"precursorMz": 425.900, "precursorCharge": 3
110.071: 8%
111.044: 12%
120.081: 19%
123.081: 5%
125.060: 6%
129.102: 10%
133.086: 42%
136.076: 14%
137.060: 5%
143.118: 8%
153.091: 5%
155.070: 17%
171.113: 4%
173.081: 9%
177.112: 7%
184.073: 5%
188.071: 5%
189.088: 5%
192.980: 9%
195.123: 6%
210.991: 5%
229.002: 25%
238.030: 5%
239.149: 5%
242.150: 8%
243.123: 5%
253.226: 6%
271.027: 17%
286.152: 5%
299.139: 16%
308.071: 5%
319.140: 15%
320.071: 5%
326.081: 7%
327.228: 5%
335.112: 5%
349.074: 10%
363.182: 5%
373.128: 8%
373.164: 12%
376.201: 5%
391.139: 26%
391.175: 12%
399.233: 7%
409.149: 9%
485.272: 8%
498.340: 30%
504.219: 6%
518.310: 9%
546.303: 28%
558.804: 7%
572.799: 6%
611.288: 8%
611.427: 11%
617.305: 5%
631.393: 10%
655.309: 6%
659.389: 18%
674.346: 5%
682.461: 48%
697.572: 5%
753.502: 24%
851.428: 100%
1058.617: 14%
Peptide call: RELFLLGQHY
Match probability: 99%
Elemental formula: C60H90N16O15
Theoretical neutral mass: 1274.6772 Da
Matched intensity: 18%
Bonds covered: 6 of 9
Species: Homo sapiens
Measured neutral mass: 1274.678 Da
Stretches of unproven order: R1-E2, G7-Q8, H9-Y10
Interpreted peaks:
110.071: 8% [Imm-H]
111.044: 12% [?]
120.081: 19% [Imm-F]
123.081: 5% [?]
125.060: 6% [?]
129.102: 10% [?]
133.086: 42% [?]
136.076: 14% [Imm-Y]
137.060: 5% [?]
143.118: 8% [?]
153.091: 5% [?]
155.070: 17% [?]
171.113: 4% [?]
173.081: 9% [?]
177.112: 7% [?]
184.073: 5% [?]
188.071: 5% [?]
189.088: 5% [?]
192.980: 9% [?]
195.123: 6% [?]
210.991: 5% [?]
229.002: 25% [?]
238.030: 5% [?]
239.149: 5% [?]
242.150: 8% [?]
243.123: 5% [?]
253.226: 6% [?]
271.027: 17% [?]
286.152: 5% [b2]
299.139: 16% [?]
308.071: 5% [?]
319.140: 15% [y2]
320.071: 5% [?]
326.081: 7% [?]
327.228: 5% [?]
335.112: 5% [?]
349.074: 10% [?]
363.182: 5% [?]
373.128: 8% [?]
373.164: 12% [?]
376.201: 5% [?]
391.139: 26% [?]
391.175: 12% [?]
399.233: 7% [b3]
409.149: 9% [?]
485.272: 8% [?]
498.340: 30% [?]
504.219: 6% [y4]
518.310: 9% [a4]
546.303: 28% [b4]
558.804: 7% [?]
572.799: 6% [?]
611.288: 8% [?]
611.427: 11% [?]
617.305: 5% [y5]
631.393: 10% [a5]
655.309: 6% [?]
659.389: 18% [b5]
674.346: 5% [?]
682.461: 48% [?]
697.572: 5% [?]
753.502: 24% [?]
851.428: 100% [?]
1058.617: 14% [?]

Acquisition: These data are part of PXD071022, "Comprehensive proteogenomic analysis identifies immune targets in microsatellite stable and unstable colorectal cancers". The material is from Homo sapiens. Conditions of this sample: material: primary tumor tissue (colon); clinical group: colorectal signet ring cell carcinoma; extract: HLA class I peptides (W6/32 immunoprecipitation). Protease digestion: not performed. Mass spectrometer used: Orbitrap Ascend.